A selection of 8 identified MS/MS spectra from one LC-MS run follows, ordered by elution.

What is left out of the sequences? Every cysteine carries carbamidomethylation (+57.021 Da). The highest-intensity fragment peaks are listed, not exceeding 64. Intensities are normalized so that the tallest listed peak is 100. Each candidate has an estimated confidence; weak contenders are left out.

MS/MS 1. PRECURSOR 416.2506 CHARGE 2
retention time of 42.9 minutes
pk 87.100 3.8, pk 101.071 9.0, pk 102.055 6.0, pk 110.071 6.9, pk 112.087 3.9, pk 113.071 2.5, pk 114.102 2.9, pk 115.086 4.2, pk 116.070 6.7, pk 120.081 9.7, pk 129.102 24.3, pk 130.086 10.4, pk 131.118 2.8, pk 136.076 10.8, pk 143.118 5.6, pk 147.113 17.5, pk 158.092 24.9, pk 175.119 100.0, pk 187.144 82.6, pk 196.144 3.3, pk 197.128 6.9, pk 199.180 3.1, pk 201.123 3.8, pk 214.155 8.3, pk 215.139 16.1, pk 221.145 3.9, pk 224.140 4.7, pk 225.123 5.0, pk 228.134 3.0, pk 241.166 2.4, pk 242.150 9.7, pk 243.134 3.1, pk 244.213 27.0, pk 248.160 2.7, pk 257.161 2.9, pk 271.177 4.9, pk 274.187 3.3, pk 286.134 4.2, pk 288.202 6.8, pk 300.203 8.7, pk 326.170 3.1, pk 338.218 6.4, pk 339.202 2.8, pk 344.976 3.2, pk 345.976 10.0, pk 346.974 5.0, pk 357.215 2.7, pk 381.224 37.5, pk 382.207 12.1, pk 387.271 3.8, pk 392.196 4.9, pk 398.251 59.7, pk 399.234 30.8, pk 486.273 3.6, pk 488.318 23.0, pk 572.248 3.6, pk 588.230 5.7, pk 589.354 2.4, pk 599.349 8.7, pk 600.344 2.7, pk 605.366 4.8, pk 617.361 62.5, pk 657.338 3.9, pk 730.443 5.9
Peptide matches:
- TLETIVR, 98%
Precursor error: +0.6 ppm
Share of listed intensity explained: 47%
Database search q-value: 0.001
Taxon: Entamoeba histolytica
Order not fixed by the main ion series: none
Labelled peaks:
- immonium E, 102.055
- immonium R-NH3, 112.087
- y1-NH3, 158.092
- y1, 175.119
- a2, 187.144
- b2-H2O, 197.128
- b2, 215.139
- internal LE-H2O, 225.123
- internal LE, 243.134
- y2-NH3, 257.161
- y2, 274.187
- b3-H2O, 326.170
- y6-NH3²⁺, 357.215
- y3, 387.271
- y4, 488.318
- y5-H2O, 599.349
- y5, 617.361
- y6, 730.443

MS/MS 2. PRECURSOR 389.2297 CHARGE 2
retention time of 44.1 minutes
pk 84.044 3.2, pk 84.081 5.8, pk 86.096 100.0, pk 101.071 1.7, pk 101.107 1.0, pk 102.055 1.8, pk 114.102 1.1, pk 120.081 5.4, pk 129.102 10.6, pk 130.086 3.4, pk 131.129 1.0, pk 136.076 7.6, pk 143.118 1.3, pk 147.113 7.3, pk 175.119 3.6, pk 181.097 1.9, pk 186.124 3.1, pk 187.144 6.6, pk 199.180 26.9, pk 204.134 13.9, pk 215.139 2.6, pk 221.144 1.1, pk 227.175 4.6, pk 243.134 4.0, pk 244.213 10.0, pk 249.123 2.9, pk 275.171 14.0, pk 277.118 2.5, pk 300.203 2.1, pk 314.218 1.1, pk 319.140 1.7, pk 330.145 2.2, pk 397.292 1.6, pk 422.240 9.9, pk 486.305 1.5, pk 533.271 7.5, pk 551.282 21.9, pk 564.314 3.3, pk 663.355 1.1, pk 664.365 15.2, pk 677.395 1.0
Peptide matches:
- IIEFAGK, 99%
Precursor error: +2.1 ppm
Share of listed intensity explained: 84%
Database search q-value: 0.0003
Order not fixed by the main ion series: none
Labelled peaks:
- immonium E-H2O, 84.044
- immonium K-NH3, 84.081
- immonium L/I, 86.096
- immonium K, 101.107
- immonium E, 102.055
- immonium F, 120.081
- y1-H2O, 129.102
- y1-NH3, 130.086
- y1, 147.113
- y2-H2O, 186.124
- a2, 199.180
- y2, 204.134
- internal IE-CO, 215.139
- b2, 227.175
- internal IE, 243.134
- internal EF-CO, 249.123
- y3, 275.171
- internal EF, 277.118
- y4, 422.240
- y5-H2O, 533.271
- y5, 551.282
- y6, 664.365

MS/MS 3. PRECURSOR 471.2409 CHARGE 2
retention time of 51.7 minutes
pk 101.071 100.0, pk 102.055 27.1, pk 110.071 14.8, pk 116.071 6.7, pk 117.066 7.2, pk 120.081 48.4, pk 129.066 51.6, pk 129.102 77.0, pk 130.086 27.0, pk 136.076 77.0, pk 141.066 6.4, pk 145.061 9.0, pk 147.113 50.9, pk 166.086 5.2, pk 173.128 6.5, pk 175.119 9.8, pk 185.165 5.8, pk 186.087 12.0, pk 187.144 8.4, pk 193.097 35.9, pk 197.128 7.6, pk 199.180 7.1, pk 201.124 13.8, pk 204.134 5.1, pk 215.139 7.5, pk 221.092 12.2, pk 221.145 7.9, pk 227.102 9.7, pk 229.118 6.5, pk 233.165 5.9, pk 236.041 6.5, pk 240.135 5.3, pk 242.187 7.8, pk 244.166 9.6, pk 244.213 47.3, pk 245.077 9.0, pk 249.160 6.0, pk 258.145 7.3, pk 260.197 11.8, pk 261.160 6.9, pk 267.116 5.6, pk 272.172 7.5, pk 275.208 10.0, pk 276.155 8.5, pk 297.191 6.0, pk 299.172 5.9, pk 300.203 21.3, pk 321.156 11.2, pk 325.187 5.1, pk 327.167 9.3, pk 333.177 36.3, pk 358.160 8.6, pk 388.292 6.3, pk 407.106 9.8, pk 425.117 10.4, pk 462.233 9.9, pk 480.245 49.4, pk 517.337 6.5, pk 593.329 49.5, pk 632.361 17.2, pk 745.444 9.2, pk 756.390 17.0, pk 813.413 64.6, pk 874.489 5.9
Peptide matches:
- GAGYLFGEK, 99%
Precursor error: +1.9 ppm
Share of listed intensity explained: 66%
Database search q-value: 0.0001
Taxon: Entamoeba histolytica
Order not fixed by the main ion series: G1-A2
Labelled peaks:
- a2, 101.071
- immonium E, 102.055
- immonium F, 120.081
- b2, 129.066
- y1-H2O, 129.102
- y1-NH3, 130.086
- immonium Y, 136.076
- y1, 147.113
- b3, 186.087
- internal GY-CO, 193.097
- internal GY, 221.092
- internal LF-CO, 233.165
- y2-H2O, 258.145
- internal LF, 261.160
- y2, 276.155
- y3, 333.177
- b5, 462.233
- y4, 480.245
- y5, 593.329
- y6, 756.390
- y7, 813.413

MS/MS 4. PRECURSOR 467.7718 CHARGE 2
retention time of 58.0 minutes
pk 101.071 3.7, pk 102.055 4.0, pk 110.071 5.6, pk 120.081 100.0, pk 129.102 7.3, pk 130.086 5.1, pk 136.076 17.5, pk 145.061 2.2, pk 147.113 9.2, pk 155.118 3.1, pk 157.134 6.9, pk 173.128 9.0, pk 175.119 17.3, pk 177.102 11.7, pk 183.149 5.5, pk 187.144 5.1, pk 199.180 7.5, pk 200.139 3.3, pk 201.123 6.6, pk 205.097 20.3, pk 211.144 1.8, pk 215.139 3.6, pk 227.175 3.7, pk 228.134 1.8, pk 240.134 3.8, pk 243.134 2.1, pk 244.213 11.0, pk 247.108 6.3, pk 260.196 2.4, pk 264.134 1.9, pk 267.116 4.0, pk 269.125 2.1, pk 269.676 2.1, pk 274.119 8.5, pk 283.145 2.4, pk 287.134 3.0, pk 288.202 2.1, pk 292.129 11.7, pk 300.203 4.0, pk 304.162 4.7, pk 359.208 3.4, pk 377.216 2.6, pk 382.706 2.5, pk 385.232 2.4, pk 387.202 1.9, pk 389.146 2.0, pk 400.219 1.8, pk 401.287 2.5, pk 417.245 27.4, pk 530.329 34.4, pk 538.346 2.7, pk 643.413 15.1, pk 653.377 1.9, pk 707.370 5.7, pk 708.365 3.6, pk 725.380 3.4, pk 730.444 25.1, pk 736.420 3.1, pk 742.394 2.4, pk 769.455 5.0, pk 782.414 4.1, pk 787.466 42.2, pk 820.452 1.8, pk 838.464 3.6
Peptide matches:
- FGSLIIER, 99%
Precursor error: +0.7 ppm
Share of listed intensity explained: 70%
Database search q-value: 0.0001
Taxon: Entamoeba histolytica
Order not fixed by the main ion series: none
Labelled peaks:
- immonium E, 102.055
- immonium F, 120.081
- internal GS, 145.061
- internal SL-CO, 173.128
- y1, 175.119
- a2, 177.102
- internal LI-CO, 199.180
- internal SL, 201.123
- b2, 205.097
- internal IE-CO, 215.139
- internal LI, 227.175
- internal IE, 243.134
- a3, 264.134
- b3-H2O, 274.119
- y2-NH3, 287.134
- b3, 292.129
- y2, 304.162
- y7-H2O²⁺, 385.232
- b4-H2O, 387.202
- y3-NH3, 400.219
- y3, 417.245
- y4, 530.329
- y5, 643.413
- y6, 730.444
- y7-H2O, 769.455
- y7, 787.466

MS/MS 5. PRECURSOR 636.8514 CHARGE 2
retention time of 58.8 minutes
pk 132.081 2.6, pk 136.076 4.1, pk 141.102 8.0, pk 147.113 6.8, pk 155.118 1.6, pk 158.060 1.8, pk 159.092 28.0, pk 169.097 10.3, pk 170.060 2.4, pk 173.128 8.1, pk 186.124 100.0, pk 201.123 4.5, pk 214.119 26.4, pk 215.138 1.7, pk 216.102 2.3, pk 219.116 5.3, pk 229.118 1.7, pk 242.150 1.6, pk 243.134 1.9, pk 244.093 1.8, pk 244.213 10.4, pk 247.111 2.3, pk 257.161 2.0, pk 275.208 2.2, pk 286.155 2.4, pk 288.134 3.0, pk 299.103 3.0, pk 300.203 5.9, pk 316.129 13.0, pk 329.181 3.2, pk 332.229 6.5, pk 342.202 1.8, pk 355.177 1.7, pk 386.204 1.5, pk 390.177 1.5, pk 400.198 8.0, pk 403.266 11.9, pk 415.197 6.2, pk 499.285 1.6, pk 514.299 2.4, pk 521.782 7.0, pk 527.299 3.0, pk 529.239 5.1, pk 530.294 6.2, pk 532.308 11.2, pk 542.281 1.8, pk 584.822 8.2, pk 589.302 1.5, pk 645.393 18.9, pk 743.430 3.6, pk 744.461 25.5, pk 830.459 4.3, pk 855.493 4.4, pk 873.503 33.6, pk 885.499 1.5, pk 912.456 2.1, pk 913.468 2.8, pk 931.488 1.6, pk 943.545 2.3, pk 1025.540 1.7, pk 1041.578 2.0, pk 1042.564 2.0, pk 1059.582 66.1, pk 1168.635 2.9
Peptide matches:
- NVWEVIEAGKK, 99%
Precursor error: +0.7 ppm
Share of listed intensity explained: 78%
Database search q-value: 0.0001
Order not fixed by the main ion series: N1-V2
Labelled peaks:
- y1, 147.113
- immonium W, 159.092
- a2, 186.124
- internal EV-CO, 201.123
- b2, 214.119
- internal IE-CO, 215.138
- internal EV, 229.118
- internal IE, 243.134
- internal AGK, 257.161
- y2, 275.208
- internal VW, 286.155
- internal WE-CO, 288.134
- internal WE, 316.129
- y3, 332.229
- internal EVI, 342.202
- internal EAGK, 386.204
- b3, 400.198
- y4, 403.266
- internal VWE, 415.197
- y5-H2O, 514.299
- y9-NH3²⁺, 521.782
- b4, 529.239
- y9²⁺, 530.294
- y5, 532.308
- y6, 645.393
- y7, 744.461
- y8-H2O, 855.493
- y8, 873.503
- y9-H2O, 1041.578
- y9-NH3, 1042.564
- y9, 1059.582

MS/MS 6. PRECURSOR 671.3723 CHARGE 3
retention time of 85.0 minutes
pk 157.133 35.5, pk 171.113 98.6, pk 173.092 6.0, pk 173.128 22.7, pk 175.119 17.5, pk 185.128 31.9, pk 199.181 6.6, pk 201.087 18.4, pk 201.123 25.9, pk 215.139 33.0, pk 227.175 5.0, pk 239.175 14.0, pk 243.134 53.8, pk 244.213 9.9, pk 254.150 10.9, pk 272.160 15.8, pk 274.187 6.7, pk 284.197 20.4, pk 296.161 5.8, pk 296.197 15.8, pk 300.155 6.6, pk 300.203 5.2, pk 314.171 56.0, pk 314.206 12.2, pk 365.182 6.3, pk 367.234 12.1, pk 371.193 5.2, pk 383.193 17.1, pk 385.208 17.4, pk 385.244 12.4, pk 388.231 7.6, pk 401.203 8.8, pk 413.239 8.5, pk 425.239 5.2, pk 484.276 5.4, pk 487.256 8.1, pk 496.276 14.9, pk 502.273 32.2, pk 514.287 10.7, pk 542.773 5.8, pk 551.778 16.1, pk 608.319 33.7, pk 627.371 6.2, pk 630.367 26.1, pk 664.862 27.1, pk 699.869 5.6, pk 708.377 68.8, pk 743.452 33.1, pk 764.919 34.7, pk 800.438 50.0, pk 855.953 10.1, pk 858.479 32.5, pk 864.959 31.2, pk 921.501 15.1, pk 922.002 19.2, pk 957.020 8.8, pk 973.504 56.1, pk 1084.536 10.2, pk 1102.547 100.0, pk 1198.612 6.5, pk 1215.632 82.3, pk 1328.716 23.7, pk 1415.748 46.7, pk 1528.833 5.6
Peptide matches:
- VALEALSLLEDDLKNNVR, 99%
Precursor error: +0.1 ppm
Share of listed intensity explained: 92%
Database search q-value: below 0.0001
Order not fixed by the main ion series: none
Labelled peaks:
- internal AL-CO, 157.133
- b2, 171.113
- internal EA-CO, 173.092
- internal LS-CO, 173.128
- y1, 175.119
- internal AL, 185.128
- internal LL-CO, 199.181
- internal EA, 201.087
- internal LS, 201.123
- internal LE-CO, 215.139
- internal LL, 227.175
- internal LE, 243.134
- internal ALS-H2O, 254.150
- internal ALS, 272.160
- y2, 274.187
- b3, 284.197
- internal ALE-H2O, 296.161
- internal LSL-H2O, 296.197
- internal ALE, 314.171
- internal LSL, 314.206
- internal ALEA, 385.208
- a4, 385.244
- y3, 388.231
- internal EALS, 401.203
- b4, 413.239
- b5, 484.276
- y8²⁺, 487.256
- y4, 502.273
- y9-H2O²⁺, 542.773
- y9²⁺, 551.778
- y10²⁺, 608.319
- y5, 630.367
- y11²⁺, 664.862
- y12-NH3²⁺, 699.869
- y12²⁺, 708.377
- y6, 743.452
- y13²⁺, 764.919
- y14²⁺, 800.438
- y15-H2O²⁺, 855.953
- y7, 858.479
- y15²⁺, 864.959
- y16²⁺, 921.501
- y16²⁺ isotope, 922.002
- y17²⁺, 957.020
- y8, 973.504
- y9-H2O, 1084.536
- y9, 1102.547
- y10-NH3, 1198.612
- y10, 1215.632
- y11, 1328.716
- y12, 1415.748
- y13, 1528.833

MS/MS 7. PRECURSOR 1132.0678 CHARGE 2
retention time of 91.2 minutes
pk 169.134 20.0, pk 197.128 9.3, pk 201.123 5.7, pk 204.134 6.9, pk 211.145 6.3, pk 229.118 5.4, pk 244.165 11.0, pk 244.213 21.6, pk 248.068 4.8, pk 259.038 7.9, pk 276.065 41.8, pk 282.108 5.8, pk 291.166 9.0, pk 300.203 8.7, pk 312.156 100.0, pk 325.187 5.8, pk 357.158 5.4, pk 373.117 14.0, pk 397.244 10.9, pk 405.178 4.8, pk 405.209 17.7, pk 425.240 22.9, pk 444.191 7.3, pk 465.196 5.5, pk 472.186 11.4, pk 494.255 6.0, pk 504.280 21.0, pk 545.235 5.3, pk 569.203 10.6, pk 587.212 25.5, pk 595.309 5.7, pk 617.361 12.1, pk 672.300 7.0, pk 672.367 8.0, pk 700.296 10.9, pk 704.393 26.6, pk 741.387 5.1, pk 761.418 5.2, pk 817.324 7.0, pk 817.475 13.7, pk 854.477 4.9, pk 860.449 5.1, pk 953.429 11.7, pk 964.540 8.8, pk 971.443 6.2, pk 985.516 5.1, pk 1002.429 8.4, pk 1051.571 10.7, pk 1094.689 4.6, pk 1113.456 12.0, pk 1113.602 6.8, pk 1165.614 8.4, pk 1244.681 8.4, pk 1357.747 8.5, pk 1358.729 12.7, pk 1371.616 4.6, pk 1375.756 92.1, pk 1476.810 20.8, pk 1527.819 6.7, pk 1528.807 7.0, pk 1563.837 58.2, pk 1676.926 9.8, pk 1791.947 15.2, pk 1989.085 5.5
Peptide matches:
- DCPVDISTPLNSFLSIVNSGK, 99%
Precursor error: +0.4 ppm
Share of listed intensity explained: 76%
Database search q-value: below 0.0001
Taxon: Entamoeba histolytica
Order not fixed by the main ion series: D1-C2, P9-L10, G20-K21
Labelled peaks:
- internal PV-CO, 169.134
- internal PV, 197.128
- internal IS, 201.123
- y2, 204.134
- internal PL, 211.145
- internal DI, 229.118
- a2, 248.068
- b2, 276.065
- y3, 291.166
- internal PVD, 312.156
- internal PLN, 325.187
- internal CPV, 357.158
- b3, 373.117
- y4, 405.209
- internal PVDI, 425.240
- a4, 444.191
- b4, 472.186
- y5, 504.280
- b5-H2O, 569.203
- b5, 587.212
- y6, 617.361
- a6, 672.300
- internal PLNSFL, 672.367
- b6, 700.296
- y7, 704.393
- y8, 817.475
- y9, 964.540
- y10, 1051.571
- y11, 1165.614
- y13-H2O, 1357.747
- y13-NH3, 1358.729
- y13, 1375.756
- y14, 1476.810
- y15, 1563.837
- y16, 1676.926
- y17, 1791.947

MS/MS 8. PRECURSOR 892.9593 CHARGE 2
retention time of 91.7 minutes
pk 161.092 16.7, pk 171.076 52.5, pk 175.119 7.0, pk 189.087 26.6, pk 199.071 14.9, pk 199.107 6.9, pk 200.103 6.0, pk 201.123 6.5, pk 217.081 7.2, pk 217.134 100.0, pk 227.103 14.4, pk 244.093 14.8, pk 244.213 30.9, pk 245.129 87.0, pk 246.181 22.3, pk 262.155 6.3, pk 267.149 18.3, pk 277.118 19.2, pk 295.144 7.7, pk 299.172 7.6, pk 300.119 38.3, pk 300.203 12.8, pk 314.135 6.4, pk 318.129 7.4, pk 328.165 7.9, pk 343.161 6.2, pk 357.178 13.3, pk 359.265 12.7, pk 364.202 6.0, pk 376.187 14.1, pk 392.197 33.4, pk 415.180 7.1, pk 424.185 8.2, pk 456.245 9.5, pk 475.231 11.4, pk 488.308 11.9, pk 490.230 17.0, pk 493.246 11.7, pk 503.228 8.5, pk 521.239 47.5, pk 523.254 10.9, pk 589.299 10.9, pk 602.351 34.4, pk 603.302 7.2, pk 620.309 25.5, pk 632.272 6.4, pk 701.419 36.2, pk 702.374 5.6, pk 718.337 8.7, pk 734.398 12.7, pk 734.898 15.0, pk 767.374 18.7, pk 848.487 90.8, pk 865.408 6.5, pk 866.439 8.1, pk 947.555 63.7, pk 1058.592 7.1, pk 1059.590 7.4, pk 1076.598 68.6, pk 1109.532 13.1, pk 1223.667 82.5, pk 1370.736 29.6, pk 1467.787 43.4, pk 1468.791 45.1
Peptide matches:
- TSEPFFEVFVNEIVK, 99%
Precursor error: +0.4 ppm
Share of listed intensity explained: 87%
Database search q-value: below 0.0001
Taxon: Entamoeba histolytica
Order not fixed by the main ion series: T1-S2, V14-K15
Labelled peaks:
- a2, 161.092
- b2-H2O, 171.076
- b2, 189.087
- internal SE-H2O, 199.071
- internal EP-CO, 199.107
- internal SE, 217.081
- internal PF-CO, 217.134
- internal EP, 227.103
- internal NE, 244.093
- internal PF, 245.129
- y2, 246.181
- internal FF-CO, 267.149
- internal FE, 277.118
- internal FF, 295.144
- b3-H2O, 300.119
- internal SEP, 314.135
- b3, 318.129
- internal VNE, 343.161
- internal NEI, 357.178
- y3, 359.265
- internal FEV, 376.187
- internal PFF, 392.197
- b4, 415.180
- internal FFE, 424.185
- internal VNEI, 456.245
- y4, 488.308
- internal FVNE, 490.230
- internal EPFF, 521.239
- internal FFEV, 523.254
- y5, 602.351
- internal PFFEV, 620.309
- y6, 701.419
- y12²⁺, 734.398
- y12²⁺ isotope, 734.898
- internal PFFEVF, 767.374
- y7, 848.487
- y8, 947.555
- y9-H2O, 1058.592
- y9-H2O isotope, 1059.590
- y9, 1076.598
- y10, 1223.667
- y11, 1370.736
- y12, 1467.787
- y12 isotope, 1468.791

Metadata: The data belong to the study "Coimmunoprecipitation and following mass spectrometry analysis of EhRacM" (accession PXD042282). The biological material was derived from Entamoeba histolytica HM-1:IMSS. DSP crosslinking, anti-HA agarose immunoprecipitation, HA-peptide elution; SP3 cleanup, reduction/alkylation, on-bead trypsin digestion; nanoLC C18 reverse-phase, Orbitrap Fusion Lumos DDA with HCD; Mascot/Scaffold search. Conditions of this sample: strain: HM-1:IMSS; material: trophozoites; genotype: empty vector (pEhEx-HA mock); treatment: DSP crosslinking; medium: BIS medium; extract: anti-HA co-immunoprecipitation eluate. Peptides were generated by digestion with trypsin. The spectra were recorded on Orbitrap Fusion Lumos.